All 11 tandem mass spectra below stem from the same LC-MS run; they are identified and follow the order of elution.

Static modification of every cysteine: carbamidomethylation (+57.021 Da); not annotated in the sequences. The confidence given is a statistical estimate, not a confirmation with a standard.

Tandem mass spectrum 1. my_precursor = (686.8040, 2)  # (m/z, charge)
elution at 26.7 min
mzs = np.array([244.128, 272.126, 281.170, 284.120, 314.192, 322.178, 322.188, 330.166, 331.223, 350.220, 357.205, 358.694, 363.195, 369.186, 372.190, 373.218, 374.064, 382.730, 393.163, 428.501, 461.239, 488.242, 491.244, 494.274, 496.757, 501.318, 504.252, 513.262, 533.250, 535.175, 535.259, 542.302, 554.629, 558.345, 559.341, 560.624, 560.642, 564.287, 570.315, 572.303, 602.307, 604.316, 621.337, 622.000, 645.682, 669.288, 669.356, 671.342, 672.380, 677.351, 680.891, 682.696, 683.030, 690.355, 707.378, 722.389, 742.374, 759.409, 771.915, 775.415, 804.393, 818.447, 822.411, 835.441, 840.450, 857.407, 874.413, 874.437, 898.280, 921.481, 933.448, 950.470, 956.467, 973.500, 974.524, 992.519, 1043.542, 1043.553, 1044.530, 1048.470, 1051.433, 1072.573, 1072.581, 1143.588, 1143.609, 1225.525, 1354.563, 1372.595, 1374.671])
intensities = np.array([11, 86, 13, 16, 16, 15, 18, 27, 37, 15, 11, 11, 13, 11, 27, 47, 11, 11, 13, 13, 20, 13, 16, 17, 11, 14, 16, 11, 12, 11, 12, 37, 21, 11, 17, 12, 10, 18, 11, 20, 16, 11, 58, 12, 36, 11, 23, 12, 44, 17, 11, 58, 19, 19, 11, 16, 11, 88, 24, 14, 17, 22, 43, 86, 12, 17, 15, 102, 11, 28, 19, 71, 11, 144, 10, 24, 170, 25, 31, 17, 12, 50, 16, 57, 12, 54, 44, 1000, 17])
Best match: FCDDFEVERR, probability 0.90
Modifications: only the fixed ones; Elemental formula: C58H85N17O20S; Theoretical neutral mass: 1371.5877 Da; Precursor error: +4.1 ppm; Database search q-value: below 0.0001; Organism: Caulobacter vibrioides; Neutral mass: 1371.593 Da
Annotated peaks: 1372.595 prec, 835.441 y6, 950.470 y7, 1225.525 y9, 331.223 y2, 542.302 y4-NH3, 933.448 y7-NH3, 559.341 y4, 1048.470 y8-NH3, 314.192 y2-NH3, 671.342 y5-NH3, 533.250 y8(2+)

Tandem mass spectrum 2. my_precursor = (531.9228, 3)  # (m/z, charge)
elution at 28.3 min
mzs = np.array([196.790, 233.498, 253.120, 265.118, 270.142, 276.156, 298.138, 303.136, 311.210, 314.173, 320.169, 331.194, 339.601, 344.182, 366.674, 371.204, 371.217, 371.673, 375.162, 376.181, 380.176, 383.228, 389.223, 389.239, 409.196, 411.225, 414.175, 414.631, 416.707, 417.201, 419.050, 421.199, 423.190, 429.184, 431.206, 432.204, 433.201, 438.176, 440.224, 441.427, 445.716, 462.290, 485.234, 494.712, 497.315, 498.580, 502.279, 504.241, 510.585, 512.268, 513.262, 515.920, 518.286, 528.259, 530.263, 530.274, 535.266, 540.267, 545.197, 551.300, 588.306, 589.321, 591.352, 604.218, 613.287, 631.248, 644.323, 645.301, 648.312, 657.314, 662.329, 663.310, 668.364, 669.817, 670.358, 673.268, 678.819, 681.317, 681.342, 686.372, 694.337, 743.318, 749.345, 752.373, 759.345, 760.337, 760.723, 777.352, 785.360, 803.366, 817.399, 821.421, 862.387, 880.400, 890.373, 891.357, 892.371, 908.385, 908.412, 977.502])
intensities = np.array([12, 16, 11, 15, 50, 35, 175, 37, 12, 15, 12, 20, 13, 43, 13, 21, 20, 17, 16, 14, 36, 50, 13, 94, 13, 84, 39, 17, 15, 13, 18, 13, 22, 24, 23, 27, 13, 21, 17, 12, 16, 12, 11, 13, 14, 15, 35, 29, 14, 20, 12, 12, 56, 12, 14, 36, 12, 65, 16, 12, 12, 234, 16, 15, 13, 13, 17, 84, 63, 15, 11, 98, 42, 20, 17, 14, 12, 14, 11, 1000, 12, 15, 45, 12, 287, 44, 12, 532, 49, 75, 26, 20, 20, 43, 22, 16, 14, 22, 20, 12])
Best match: EYRVDNMPAEIEK, probability 0.99
Modifications: none; Elemental formula: C68H108N18O24S; Theoretical neutral mass: 1592.7505 Da; Precursor error: -2.4 ppm; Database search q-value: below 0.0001; Organism: Caulobacter vibrioides; Neutral mass: 1592.747 Da
Annotated peaks: 686.372 y6, 777.352 b6, 759.345 b6-H2O, 589.321 y5, 298.138 int(PAE), 663.310 b5, 389.239 y3, 645.301 b5-H2O, 411.225 int(PAEI), 540.267 int(PAEIE), 518.286 y4, 880.400 a7, 668.364 y6-H2O, 380.176 b6-H2O(2+), 530.274 b4-H2O, 276.156 y2, 431.206 b3-H2O, 908.385 b7, 371.204 int(RVD), 265.118 a2, 314.173 int(AEI), 494.712 b8-NH3(2+)

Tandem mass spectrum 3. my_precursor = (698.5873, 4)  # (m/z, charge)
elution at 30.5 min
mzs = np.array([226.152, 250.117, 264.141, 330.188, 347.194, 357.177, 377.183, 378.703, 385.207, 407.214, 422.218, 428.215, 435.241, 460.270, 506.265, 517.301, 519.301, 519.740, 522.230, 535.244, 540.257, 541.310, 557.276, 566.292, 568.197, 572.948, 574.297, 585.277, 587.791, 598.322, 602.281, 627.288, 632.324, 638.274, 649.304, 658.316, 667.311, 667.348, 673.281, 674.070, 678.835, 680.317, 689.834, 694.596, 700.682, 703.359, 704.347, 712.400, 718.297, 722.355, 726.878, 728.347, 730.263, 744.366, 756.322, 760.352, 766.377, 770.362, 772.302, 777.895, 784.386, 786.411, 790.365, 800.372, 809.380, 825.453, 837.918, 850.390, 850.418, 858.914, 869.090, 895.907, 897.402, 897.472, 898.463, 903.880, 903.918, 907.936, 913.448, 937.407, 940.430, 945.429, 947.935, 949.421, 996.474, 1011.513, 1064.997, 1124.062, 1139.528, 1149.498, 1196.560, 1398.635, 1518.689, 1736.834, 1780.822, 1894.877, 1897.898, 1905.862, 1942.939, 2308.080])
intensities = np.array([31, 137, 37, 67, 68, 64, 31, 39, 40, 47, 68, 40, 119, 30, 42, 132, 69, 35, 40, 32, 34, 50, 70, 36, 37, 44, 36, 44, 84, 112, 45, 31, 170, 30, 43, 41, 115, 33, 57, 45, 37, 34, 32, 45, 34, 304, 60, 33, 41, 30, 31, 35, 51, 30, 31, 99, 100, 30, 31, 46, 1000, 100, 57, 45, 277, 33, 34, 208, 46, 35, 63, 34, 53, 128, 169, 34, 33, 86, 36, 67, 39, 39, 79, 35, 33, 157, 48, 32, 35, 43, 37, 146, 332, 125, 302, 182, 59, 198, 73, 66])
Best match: DAGLKPSDINYVNAHGTSTM[Oxidation]ADGIEAK, probability 0.99
Modifications: oxidation on M20; Elemental formula: C117H187N33O44S; Theoretical neutral mass: 2790.3130 Da; Precursor error: +2.5 ppm; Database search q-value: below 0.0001; Organism: Caulobacter vibrioides; Neutral mass: 2790.320 Da
Annotated peaks: 784.386 b8, 1518.689 y15, 703.359 y7, 1780.822 y17, 809.380 y16(2+), 850.390 y8, 1894.877 y18, 632.324 y6, 1011.513 b10, 517.301 y5, 897.472 b9, 1736.834 b17-NH3, 667.311 y13(2+), 766.377 b8-H2O, 587.791 b11(2+), 947.935 y18(2+), 422.218 int(VNAH), 347.194 y3, 357.177 b4, 869.090 y25(3+), 800.372 y16-H2O(2+), 585.277 b17(3+), 506.265 b10(2+), 428.215 int(KPSD), 1196.560 y12, 519.740 y10(2+), 1139.528 y11, 377.183 int(NYV), 460.270 y4

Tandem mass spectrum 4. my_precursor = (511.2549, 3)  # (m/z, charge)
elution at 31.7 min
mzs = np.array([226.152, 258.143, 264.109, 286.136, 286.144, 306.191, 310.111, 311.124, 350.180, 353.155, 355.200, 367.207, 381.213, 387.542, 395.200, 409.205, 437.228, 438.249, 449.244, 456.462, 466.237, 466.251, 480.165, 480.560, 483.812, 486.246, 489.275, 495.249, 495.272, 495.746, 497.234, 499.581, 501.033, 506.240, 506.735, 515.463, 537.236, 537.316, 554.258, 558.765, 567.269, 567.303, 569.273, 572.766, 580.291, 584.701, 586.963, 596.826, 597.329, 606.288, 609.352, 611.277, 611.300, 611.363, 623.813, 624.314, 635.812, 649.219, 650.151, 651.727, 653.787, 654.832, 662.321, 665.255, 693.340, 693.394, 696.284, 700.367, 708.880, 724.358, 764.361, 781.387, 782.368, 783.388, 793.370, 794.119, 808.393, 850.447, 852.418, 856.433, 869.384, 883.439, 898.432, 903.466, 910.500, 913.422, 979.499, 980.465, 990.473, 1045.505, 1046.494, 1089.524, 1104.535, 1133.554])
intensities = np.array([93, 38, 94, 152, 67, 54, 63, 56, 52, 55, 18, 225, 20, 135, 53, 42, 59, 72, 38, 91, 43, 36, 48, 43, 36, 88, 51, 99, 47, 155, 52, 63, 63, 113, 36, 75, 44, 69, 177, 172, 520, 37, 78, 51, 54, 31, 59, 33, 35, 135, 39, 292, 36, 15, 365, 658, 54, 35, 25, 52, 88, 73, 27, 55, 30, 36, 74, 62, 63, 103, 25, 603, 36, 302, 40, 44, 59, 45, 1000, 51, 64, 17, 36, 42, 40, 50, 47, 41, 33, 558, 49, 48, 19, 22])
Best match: DGLLSGHAGLGYSER, probability 0.99
Modifications: none; Elemental formula: C65H102N20O23; Theoretical neutral mass: 1530.7427 Da; Precursor error: +0.1 ppm; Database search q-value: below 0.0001; Organism: Caulobacter vibrioides; Neutral mass: 1530.743 Da
Annotated peaks: 852.418 y8, 781.387 y7, 567.269 y11(2+), 623.813 y12(2+), 611.277 y5, 554.258 y4, 558.765 y11-NH3(2+), 286.136 b3, 724.358 y6, 495.249 y9(2+), 486.246 y9-H2O(2+), 808.393 b9, 353.155 int(SGHA), 395.200 int(LSGH), 1046.494 y10, 537.236 y4-NH3, 903.466 b10-H2O, 258.143 a3, 662.321 b7-H2O, 764.361 y7-NH3, 1133.554 y11, 381.213 b4-H2O

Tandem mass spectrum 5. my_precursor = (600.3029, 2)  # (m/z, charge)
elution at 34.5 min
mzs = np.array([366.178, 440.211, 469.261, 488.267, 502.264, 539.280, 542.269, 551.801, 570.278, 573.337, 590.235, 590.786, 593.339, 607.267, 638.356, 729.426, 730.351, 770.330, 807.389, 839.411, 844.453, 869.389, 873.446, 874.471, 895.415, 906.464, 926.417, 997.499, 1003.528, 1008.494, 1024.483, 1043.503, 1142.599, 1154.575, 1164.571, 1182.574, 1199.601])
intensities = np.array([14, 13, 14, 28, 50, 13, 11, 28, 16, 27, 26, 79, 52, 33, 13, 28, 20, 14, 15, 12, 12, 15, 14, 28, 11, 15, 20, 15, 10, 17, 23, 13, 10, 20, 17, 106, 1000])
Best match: RGFMDYVGVR, probability 0.90
Modifications: none; Elemental formula: C53H82N16O14S; Theoretical neutral mass: 1198.5917 Da; Precursor error: -0.4 ppm; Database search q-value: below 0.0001; Organism: Caulobacter vibrioides; Neutral mass: 1198.591 Da
Annotated peaks: 1199.601 prec, 593.339 y5, 607.267 b5, 590.235 b5-NH3, 926.417 b8, 869.389 b7, 770.330 b6, 1043.503 y9, 839.411 y7

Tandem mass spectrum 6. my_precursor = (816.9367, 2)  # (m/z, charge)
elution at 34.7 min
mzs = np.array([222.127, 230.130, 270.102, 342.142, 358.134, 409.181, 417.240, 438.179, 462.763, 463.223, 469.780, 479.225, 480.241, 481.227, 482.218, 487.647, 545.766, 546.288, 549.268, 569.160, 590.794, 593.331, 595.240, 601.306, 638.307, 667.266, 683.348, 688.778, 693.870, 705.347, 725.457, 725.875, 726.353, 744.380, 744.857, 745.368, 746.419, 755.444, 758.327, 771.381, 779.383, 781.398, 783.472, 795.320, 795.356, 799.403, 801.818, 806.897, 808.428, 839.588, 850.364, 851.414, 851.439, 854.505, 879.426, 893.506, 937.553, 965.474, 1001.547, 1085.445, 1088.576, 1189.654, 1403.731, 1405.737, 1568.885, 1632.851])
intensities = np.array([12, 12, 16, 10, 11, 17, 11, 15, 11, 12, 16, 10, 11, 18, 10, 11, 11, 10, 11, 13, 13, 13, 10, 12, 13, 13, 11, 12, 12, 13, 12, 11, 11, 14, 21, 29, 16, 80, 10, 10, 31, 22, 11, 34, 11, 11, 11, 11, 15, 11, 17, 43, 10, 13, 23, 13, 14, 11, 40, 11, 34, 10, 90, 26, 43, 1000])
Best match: TKPAFSPSALM[Oxidation]PLTR, probability 0.90
Modifications: oxidation on M11; Elemental formula: C73H121N19O21S; Theoretical neutral mass: 1631.8705 Da; Precursor error: -7.1 ppm; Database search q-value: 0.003; Organism: Caulobacter vibrioides; Neutral mass: 1631.859 Da
Annotated peaks: 1403.731 y13, 1001.547 y9, 1088.576 y10, 746.419 y6, 808.428 prec-NH3(2+), 937.553 y9-CH4SO, 693.870 y13-NH3(2+), 799.403 b8-NH3

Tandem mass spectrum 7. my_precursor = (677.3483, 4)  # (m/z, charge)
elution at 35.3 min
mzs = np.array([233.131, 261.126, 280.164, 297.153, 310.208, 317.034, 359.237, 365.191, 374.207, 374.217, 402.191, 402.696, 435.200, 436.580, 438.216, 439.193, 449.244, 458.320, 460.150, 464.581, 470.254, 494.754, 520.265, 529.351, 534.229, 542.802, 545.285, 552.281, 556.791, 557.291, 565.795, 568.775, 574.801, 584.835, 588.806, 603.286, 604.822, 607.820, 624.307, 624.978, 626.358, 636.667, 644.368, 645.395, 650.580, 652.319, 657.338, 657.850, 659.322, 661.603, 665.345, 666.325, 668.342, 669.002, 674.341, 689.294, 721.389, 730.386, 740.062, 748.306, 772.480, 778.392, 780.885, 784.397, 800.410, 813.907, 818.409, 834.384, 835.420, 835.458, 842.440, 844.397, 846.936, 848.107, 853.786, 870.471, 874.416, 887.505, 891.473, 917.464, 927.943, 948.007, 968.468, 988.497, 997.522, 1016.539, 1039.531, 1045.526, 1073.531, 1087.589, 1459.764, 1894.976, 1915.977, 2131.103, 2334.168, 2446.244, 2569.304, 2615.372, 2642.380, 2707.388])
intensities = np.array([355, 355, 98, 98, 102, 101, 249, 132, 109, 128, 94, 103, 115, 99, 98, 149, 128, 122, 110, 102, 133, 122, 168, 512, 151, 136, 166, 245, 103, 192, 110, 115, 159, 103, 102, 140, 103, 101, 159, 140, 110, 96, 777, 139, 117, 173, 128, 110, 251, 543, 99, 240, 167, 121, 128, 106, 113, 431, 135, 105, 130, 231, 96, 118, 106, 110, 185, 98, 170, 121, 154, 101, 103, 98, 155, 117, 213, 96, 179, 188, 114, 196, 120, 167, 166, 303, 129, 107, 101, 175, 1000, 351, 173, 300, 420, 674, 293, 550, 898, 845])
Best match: M[Oxidation]LIDSHVNLHAPQFAEDKDAVIAR, probability 0.99
Modifications: oxidation on M1; Elemental formula: C118H188N34O37S; Theoretical neutral mass: 2705.3595 Da; Precursor error: +1.7 ppm; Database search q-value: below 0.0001; Organism: Caulobacter vibrioides; Neutral mass: 2705.364 Da
Annotated peaks: 1459.764 y13, 644.368 y6, 2446.244 y22, 529.351 y5, 730.386 y13(2+), 233.131 a2, 261.126 b2, 1894.976 y17, 1016.539 y9, 2131.103 y19, 359.237 y3, 778.392 y21(3+), 948.007 y17(2+), 1087.589 y10, 520.265 b9(2+), 997.522 y18(2+), 624.307 b11(2+), 853.786 y23(3+), 439.193 int(DSHV), 740.062 y20(3+), 365.191 int(NLH), 772.480 y7, 1039.531 b9, 870.471 y8-NH3, 721.389 y13-H2O(2+), 626.358 y6-H2O, 374.207 b3, 588.806 b10(2+), 665.345 y18(3+), 887.505 y8

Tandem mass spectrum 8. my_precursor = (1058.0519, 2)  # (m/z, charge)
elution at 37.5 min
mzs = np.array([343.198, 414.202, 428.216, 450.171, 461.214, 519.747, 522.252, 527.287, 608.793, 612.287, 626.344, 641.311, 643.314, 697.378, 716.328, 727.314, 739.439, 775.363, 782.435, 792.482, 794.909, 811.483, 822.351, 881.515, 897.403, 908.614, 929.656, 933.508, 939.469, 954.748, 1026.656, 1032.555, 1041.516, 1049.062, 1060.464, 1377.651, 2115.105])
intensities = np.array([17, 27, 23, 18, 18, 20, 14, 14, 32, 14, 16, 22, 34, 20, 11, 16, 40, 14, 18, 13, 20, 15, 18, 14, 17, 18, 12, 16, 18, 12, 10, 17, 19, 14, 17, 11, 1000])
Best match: LADAGVIVAAGHTNALYATMR, probability 0.90
Modifications: none; Elemental formula: C92H151N27O28S; Theoretical neutral mass: 2114.0943 Da; Precursor error: -2.4 ppm; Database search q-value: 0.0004; Organism: Caulobacter vibrioides; Neutral mass: 2114.089 Da
Annotated peaks: 2115.105 prec, 739.439 b8, 428.216 b5, 641.311 y5, 461.214 y4-NH3, 939.469 y8, 527.287 b6, 1049.062 prec-H2O(2+), 881.515 b10

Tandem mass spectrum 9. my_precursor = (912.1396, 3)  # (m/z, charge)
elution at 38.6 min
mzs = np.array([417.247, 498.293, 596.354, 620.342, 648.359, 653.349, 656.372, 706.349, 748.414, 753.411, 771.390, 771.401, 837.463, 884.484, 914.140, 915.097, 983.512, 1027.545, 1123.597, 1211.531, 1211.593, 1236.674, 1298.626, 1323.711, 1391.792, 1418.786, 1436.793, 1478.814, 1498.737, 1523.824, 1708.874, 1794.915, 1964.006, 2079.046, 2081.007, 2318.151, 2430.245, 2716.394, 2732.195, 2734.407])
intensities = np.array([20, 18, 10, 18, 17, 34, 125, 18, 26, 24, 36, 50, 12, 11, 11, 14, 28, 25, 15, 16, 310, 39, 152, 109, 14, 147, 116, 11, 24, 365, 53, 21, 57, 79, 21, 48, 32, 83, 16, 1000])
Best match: KIAM[Oxidation]HVAATSPLSLSPDDLDPAAIER, probability 0.90
Modifications: oxidation on M4; Elemental formula: C118H196N32O40S; Theoretical neutral mass: 2733.4007 Da; Precursor error: -1.4 ppm; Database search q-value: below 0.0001; Organism: Caulobacter vibrioides; Neutral mass: 2733.397 Da
Annotated peaks: 2734.407 prec, 1523.824 b15, 1211.593 y11, 1298.626 y12, 1418.786 b14-H2O, 656.372 y6, 1436.793 b14, 1323.711 b13, 2079.046 b20, 1964.006 b19, 1708.874 y16, 771.401 y7, 2318.151 b23, 1236.674 b12, 653.349 b13-H2O(2+), 753.411 b15-H2O(2+), 1498.737 y14, 417.247 y3, 498.293 int(PLSLS), 706.349 y13(2+), 1123.597 b11, 884.484 y8

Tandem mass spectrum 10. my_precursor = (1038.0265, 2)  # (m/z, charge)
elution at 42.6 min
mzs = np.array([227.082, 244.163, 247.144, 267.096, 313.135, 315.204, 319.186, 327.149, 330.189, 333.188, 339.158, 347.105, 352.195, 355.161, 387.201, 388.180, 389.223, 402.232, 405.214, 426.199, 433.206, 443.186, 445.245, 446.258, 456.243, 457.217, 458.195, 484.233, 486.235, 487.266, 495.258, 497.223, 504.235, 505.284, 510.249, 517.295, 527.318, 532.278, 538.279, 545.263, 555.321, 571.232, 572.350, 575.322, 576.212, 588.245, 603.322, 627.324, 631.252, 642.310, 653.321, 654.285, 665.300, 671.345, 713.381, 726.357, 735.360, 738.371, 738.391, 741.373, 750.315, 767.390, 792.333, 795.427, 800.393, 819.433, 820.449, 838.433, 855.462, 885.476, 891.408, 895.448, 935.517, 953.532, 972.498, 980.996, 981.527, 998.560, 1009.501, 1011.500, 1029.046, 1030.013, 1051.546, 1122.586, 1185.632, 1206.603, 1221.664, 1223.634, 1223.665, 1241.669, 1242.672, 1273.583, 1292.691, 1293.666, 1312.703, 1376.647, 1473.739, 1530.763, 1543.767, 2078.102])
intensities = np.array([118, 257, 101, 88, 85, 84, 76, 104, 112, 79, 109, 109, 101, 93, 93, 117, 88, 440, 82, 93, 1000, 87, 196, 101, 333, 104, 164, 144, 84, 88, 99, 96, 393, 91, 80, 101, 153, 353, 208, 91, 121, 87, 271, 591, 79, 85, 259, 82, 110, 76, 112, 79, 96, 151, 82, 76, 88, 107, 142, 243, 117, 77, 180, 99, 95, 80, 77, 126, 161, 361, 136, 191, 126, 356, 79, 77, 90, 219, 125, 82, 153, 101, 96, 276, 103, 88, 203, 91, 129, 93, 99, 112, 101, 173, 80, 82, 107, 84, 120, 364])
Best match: VDAFVACAGWLNAQGLSAPK, probability 0.99
Modifications: only the fixed ones; Elemental formula: C93H143N25O27S; Theoretical neutral mass: 2074.0306 Da; Precursor error: +3.8 ppm; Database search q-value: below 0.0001; Organism: Caulobacter vibrioides; Neutral mass: 2074.038 Da
Annotated peaks: 433.206 b4, 575.322 a6, 402.232 y4, 885.476 y9, 532.278 b5, 572.350 y6, 603.322 b6, 244.163 y2, 998.560 y10, 895.448 y17(2+), 891.408 b9, 1223.665 y12-H2O, 555.321 y6-NH3, 1543.767 y15, 1242.672 y12 iso1, 1241.669 y12, 981.527 y10-NH3, 315.204 y3, 405.214 a4, 1312.703 y13

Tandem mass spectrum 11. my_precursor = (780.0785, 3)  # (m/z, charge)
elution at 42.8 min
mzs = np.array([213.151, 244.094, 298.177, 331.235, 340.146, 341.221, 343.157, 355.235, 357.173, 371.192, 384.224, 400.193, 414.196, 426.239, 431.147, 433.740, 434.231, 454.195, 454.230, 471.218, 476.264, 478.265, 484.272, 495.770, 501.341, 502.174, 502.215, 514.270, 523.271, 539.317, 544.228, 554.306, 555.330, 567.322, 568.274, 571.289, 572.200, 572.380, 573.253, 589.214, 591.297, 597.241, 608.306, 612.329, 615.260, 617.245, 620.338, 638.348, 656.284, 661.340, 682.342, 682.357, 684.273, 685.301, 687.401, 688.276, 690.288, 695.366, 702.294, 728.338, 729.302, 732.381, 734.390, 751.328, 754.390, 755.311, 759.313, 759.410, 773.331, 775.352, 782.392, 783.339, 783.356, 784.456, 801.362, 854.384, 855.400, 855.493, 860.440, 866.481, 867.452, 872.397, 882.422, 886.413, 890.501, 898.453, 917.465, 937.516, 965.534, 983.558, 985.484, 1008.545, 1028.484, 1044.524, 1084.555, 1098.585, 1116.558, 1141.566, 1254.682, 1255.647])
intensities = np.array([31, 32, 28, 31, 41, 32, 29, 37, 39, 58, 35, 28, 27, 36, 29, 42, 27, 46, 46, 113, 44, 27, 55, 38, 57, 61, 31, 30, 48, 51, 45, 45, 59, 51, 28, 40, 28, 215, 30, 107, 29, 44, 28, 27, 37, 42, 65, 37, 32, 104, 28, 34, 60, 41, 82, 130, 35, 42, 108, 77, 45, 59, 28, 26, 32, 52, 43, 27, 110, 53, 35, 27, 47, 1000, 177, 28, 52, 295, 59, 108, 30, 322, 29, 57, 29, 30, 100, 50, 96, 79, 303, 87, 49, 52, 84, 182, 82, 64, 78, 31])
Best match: VSADEDAIALVGVDQAPDAGLLAK, probability 0.99
Modifications: none; Elemental formula: C101H168N26O37; Theoretical neutral mass: 2337.2064 Da; Precursor error: +3.1 ppm; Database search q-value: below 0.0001; Organism: Caulobacter vibrioides; Neutral mass: 2337.214 Da
Annotated peaks: 784.456 y8, 872.397 b9, 985.484 b10, 855.493 y9, 572.380 y6, 1098.585 y11, 801.362 b8, 688.276 b7, 965.534 y10-H2O, 1084.555 b11, 687.401 y7, 983.558 y10, 1254.682 y13, 1141.566 b12, 371.192 int(DAIA), 501.341 y5, 783.356 b8-H2O, 454.230 int(PDAGL), 617.245 b6, 355.235 int(AGLL), 384.224 y8-NH3(2+), 244.094 int(DQ), 341.221 int(ALVG), 331.235 y3, 502.215 b5, 854.384 b9-H2O, 414.196 int(VDQA)
Probable second peptide in the scan: AAPTANVAQIAVLAQGQAANGLMR [z=3] - 476.264 y4, 732.381 y7, 860.440 y8, 917.465 y9, 937.516 b10, 1008.545 b11, 1116.558 y11

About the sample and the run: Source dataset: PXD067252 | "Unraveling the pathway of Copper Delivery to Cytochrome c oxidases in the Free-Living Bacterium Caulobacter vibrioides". The sample was sourced from Caulobacter vibrioides NA1000. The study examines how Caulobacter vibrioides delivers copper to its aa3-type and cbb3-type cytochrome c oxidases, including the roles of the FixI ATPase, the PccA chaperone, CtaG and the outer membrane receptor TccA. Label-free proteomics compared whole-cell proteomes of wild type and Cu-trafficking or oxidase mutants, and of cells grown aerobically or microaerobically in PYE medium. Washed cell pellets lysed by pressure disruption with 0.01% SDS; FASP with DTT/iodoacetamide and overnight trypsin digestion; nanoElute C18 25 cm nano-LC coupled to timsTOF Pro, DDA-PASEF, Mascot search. Conditions of this sample: strain: NA1000; material: whole cells. Digest: trypsin. Instrument used: timsTOF Pro.